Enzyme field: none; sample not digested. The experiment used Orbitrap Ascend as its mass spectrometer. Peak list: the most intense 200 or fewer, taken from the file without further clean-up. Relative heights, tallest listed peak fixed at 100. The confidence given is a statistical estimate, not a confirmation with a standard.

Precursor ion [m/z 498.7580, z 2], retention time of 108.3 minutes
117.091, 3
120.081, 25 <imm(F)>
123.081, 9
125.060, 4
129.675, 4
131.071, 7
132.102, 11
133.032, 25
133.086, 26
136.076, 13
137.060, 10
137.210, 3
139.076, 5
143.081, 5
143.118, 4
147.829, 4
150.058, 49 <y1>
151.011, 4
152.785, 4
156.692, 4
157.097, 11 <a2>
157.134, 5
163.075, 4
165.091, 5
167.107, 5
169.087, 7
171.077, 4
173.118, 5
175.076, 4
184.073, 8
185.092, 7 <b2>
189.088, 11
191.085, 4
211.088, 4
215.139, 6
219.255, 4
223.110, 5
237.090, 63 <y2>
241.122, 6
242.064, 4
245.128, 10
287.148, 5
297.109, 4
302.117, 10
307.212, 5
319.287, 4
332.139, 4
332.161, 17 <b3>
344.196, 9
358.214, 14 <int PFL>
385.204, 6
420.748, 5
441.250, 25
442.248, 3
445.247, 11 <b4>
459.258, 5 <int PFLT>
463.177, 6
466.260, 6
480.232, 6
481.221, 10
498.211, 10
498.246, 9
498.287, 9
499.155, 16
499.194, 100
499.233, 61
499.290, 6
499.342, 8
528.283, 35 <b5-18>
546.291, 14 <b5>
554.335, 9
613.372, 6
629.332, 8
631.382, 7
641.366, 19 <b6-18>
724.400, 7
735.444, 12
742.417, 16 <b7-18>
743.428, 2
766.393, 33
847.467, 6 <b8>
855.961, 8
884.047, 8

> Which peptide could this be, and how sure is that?
SPFLTITSM
Posterior probability: 99%

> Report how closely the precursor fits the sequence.
The mass error is +1.7 ppm, as the calculated m/z is 498.7572.

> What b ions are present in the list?
b2, b3, b4, b5 and b8.